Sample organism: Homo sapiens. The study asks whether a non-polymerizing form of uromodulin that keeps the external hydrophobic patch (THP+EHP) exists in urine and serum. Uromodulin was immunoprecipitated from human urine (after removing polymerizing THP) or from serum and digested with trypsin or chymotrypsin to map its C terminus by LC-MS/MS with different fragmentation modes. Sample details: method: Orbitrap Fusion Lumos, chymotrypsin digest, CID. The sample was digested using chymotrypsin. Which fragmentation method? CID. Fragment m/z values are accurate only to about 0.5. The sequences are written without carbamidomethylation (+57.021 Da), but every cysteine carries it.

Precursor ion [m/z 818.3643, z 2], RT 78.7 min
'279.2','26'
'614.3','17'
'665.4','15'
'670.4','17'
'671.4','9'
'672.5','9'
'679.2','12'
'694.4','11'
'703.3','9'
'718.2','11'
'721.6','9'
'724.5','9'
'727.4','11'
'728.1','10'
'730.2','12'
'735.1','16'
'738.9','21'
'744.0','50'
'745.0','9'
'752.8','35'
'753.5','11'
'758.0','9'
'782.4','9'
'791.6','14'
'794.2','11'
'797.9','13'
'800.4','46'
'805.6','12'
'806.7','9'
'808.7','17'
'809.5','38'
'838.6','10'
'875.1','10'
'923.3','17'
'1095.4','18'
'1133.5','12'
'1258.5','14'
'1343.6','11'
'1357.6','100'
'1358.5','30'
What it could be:
- YEKN(+0.98)GTNDGDYVFL (0.90)
- YEKNGTN(+0.98)DGDYVFL (0.05)
PTMs: deamidation on N4 | Elemental formula: C73H102N16O27 | Matched intensity: 48% | Backbone bonds with an ion: 7 of 13 | From protein: Lysosome membrane protein 2 (SCARB2, Q14108) | Taxon: Homo sapiens | Residues whose order the peaks leave open: Y1-E2, K3-T6, N7-D8, G9-D10
Labelled peaks under the best match: y2 at 279.2 | b6 at 694.4 | b13-H2O 2+ at 744.0 | b13 2+ at 752.8 | p-H2O 2+ at 809.5 | b8 at 923.3 | b10 at 1095.4 | b11 at 1258.5 | y12 at 1343.6 | b12 at 1357.6 | b12 13C at 1358.5